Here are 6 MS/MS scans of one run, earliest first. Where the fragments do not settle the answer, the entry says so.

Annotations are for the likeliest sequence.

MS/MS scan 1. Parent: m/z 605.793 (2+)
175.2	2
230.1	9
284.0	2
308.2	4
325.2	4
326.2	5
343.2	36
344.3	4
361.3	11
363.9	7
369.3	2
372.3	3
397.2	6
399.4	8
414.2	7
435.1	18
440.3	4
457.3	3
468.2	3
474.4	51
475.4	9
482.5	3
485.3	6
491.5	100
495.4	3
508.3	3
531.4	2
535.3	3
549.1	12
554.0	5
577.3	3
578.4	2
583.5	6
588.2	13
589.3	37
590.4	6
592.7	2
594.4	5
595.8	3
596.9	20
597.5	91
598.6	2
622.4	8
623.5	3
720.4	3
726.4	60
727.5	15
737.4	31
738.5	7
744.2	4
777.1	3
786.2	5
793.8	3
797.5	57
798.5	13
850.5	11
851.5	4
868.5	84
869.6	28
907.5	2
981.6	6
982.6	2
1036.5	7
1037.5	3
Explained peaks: y1 175.2 | y3 361.3 | y4 474.4 | y5 589.3 | y6 726.4 | y7 797.5 | y7 2+ 399.4 | y8 868.5 | y8 2+ 435.1 | y9 981.6 | y9 2+ 491.5 | y10 2+ 549.1 | b2 230.1 | b3 343.2 | b4 414.2 | b5 485.3 | b6 622.4 | b7 737.4 | b8 850.5 | b9 907.5 | b10 1036.5 | b3-H2O 325.2 | b3-NH3 326.2 | b4-NH3 397.2 | b5-NH3 468.2 | b7-NH3 720.4 | a6 594.4 | precursor-H2O 2+ 596.9 | y4 isotope 475.4 | y5 isotope 590.4 | b6 isotope 623.5 | y6 isotope 727.5 | b7 isotope 738.5 | y7 isotope 798.5 | y8 isotope 869.6 | y9 isotope 982.6 | b10 isotope 1037.5
Best match: NDIAAHDIGER, confident
Chemical formula: C49H79N17O19

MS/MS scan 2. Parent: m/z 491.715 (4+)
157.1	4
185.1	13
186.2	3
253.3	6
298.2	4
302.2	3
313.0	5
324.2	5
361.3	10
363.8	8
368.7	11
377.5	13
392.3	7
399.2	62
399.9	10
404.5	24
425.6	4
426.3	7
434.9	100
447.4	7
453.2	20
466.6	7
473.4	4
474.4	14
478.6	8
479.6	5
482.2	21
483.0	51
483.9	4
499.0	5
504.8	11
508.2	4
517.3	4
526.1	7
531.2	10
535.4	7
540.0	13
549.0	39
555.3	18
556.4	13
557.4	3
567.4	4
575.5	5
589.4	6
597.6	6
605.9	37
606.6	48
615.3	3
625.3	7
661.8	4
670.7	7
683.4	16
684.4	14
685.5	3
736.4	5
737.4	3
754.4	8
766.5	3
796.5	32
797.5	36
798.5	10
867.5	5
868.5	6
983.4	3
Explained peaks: y3 361.3 | y4 474.4 | y5 589.4 | y6 2+ 363.8 | y7 797.5 | y7 2+ 399.2 | y11 2+ 605.9 | y11 3+ 404.5 | y12 2+ 670.7 | y14 3+ 504.8 | b2 253.3 | b3 324.2 | b4 453.2 | b6 625.3 | b7 754.4 | b9 983.4 | b7-H2O 736.4 | b8 2+ or y8 2+ 434.9 | b10-H2O 2+ or y10-H2O 2+ 540.0 | y10 2+ or b10 2+ 549.0 | y7 isotope 798.5
Best match: HDAEN(deam)GENDIAAHDIGER, probable
Chemical formula: C78H118N26O34

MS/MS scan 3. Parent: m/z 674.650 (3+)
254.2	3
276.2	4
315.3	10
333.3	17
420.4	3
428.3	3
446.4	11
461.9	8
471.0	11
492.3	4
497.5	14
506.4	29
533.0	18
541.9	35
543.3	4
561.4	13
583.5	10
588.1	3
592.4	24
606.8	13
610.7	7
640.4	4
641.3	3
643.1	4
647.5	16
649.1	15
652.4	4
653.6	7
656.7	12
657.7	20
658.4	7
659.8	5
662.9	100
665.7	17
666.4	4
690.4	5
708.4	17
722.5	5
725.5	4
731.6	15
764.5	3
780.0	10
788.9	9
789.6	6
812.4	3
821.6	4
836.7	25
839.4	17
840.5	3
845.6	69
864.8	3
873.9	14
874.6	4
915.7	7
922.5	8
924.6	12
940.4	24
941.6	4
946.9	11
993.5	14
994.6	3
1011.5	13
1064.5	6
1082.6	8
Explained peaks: y2 276.2 | y3 333.3 | y4 446.4 | y5 561.4 | y6 708.4 | y7 839.4 | y7 2+ 420.4 | b7 725.5 | b8 812.4 | b12 2+ 592.4 | b13 2+ 657.7 | b14 2+ 731.6 | b15 2+ 788.9 | b16 2+ 845.6 | b17 2+ 873.9 | b18 2+ 924.6 | y3-H2O 315.3 | y4-H2O 428.3 | y5-H2O 543.3 | b12-H2O 2+ 583.5 | b15-H2O 2+ 780.0 | b9 2+ or y8 2+ 471.0 | y9 2+ or b10 2+ 506.4 | b11-H2O 2+ or y10-H2O 2+ 533.0 | y10 2+ or b11 2+ 541.9 | b13-H2O 2+ or y12 2+ 649.1 | y8-H2O or b9-H2O 922.5 | y8 or b9 940.4 | y9 or b10 1011.5 | b11 or y10 1082.6 | y7 isotope 840.5
Best match: GEGRPEVSQAATMM(ox)DIGTR, probable
Chemical formula: C80H136N26O31S2

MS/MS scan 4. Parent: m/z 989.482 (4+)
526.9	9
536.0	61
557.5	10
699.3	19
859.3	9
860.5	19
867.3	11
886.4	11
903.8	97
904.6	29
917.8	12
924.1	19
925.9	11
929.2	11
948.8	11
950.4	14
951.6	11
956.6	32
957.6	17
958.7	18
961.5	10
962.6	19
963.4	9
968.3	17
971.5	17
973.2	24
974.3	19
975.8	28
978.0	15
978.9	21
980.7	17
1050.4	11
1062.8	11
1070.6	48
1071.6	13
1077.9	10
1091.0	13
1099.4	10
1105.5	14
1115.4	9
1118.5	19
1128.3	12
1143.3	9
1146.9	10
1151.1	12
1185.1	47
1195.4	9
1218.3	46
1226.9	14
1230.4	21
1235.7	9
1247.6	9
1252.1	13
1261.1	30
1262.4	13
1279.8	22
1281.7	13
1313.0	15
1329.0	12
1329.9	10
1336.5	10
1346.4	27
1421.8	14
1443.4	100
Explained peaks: y10 1070.6 | y10 2+ 536.0 | b9 860.5 | b23 2+ 1230.4 | b24 2+ 1279.8 | b27 2+ 1443.4 | y12-NH3 1281.7 | y10 isotope 1071.6
Best match: NTTSVQATGSKGEAPLWNEEDGWVVLDPPSDTAVVER, probable
Chemical formula: C171H264N46O62

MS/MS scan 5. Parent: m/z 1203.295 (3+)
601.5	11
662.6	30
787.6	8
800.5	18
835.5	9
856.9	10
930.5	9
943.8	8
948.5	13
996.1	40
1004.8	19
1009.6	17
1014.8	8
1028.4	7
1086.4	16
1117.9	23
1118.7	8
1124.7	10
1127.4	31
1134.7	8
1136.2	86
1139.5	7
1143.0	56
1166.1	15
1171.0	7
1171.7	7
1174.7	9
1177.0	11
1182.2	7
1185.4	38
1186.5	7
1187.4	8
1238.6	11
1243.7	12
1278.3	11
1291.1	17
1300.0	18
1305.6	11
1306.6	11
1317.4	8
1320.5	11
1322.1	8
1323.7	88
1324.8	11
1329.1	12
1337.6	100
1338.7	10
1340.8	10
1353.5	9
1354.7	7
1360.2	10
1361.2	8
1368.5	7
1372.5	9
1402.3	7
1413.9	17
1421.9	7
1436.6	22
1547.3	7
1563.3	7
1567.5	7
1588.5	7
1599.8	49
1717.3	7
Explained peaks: y7 601.5 | y12 1127.4 | y14 1323.7 | y14 2+ 662.6 | y15 1436.6 | y16 1599.8 | y16 2+ 800.5 | y17 2+ 856.9 | y23 2+ 1136.2 | y24 2+ 1185.4 | y26 2+ 1300.0 | y28 2+ 1413.9 | b10 1009.6 | b11 1124.7 | b12 1238.6 | b13 1337.6 | b19 2+ 948.5 | b20 2+ 1004.8 | b21 2+ 1086.4 | b22 2+ 1143.0 | b35 2+ 1717.3 | y14-H2O 1305.6 | b20-H2O 2+ 996.1 | b27-H2O 2+ 1402.3 | b31-H2O 2+ 1567.5 | y14-H2O isotope 1306.6 | y14 isotope 1324.8 | b13 isotope 1338.7
Best match: VVGIENVANLDNVPESGSTIYIPVLNIADGSGGPAR, probable
Chemical formula: C157H255N43O54; Protein match: Kynurenine formamidase (A0A8W8MSI9)

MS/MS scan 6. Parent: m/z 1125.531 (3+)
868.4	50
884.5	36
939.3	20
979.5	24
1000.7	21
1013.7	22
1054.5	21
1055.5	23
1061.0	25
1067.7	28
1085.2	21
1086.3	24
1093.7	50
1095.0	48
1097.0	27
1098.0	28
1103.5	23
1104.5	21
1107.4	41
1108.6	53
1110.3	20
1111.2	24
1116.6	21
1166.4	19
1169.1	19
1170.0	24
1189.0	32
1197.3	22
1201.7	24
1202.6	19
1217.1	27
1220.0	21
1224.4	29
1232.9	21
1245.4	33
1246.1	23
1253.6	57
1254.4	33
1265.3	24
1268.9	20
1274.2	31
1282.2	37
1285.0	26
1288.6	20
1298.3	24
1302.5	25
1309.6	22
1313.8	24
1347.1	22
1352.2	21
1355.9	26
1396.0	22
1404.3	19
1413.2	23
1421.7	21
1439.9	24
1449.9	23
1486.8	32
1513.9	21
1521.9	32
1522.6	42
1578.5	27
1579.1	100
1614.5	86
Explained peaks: y8 868.4 | y11 1201.7 | y20 2+ 1103.5 | b19 2+ 1013.7 | b22 2+ 1197.3 | b23 2+ 1253.6 | b24 2+ 1282.2 | b25 2+ 1355.9 | b27 2+ 1486.8 | b28 2+ 1522.6 | b29 2+ 1579.1 | b30 2+ 1614.5 | y11 isotope 1202.6
Best match: M(ox)DMAISALFDGDLSKAEDVFYGLGFMMALAK at M+1, unlikely; or MDM(ox)AISALFDGDLSKAEDVFYGLGFMMALAK at M+1, unlikely
Same sequence; the site is what is uncertain.

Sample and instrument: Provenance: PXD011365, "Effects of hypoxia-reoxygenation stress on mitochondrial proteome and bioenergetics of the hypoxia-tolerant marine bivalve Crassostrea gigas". Sample: Magallana gigas. Conditions of this sample: material: gill mitochondria. Enzymatic digestion was performed using trypsin. Fragmentation: CID. Low-resolution MS/MS; allow 0.5 m/z on fragment masses.